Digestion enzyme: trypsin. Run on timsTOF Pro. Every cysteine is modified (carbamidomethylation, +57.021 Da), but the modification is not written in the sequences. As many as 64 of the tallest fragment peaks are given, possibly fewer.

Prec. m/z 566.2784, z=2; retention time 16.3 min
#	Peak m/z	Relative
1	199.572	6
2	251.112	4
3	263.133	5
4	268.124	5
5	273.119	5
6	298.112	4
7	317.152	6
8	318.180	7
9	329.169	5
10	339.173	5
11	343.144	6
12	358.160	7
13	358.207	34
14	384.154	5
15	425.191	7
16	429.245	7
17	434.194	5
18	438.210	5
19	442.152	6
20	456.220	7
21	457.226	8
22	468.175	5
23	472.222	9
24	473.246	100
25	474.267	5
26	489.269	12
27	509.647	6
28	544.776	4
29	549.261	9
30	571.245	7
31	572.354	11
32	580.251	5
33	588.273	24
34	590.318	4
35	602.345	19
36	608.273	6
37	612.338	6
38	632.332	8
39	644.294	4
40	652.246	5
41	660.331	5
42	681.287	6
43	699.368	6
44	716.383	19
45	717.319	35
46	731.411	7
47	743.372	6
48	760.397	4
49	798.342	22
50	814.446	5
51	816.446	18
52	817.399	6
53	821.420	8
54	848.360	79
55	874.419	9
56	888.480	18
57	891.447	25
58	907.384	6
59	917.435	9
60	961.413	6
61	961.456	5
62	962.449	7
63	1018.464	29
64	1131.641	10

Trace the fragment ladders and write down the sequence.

The precursor is at m/z 566.2784, its charge is 2+, and its neutral mass is 1130.542 Da.

y-ion ladder, read starting at the C-terminus, from H2O plus a proton (19.018):
y? 473.246: +454.228 = an unresolved gap
y? 588.273: +115.027 = D
y? 717.319: +129.046 = E
y? 848.360: +131.041 = M
y? 961.456: +113.096 = L/I
y? 1018.464: +57.008 = G
Mass difference, last y ion to MH+: 113.09 = L/I

Partial sequence: LGLMED{454.228}. L is written for L/I.

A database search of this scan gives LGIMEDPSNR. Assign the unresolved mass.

PSNR weighs 454.229, for the gap of 454.228.
Its calculated mass is 1130.539 Da, and the precursor gives 1130.542.

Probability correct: 99%
Labelled peaks:
mz,ion
473.25,y4
588.27,y5
717.32,y6
848.36,y7
961.46,y8
1018.46,y9
456.22,y4-NH3
571.25,y5-NH3
472.22,y8-H2O 2+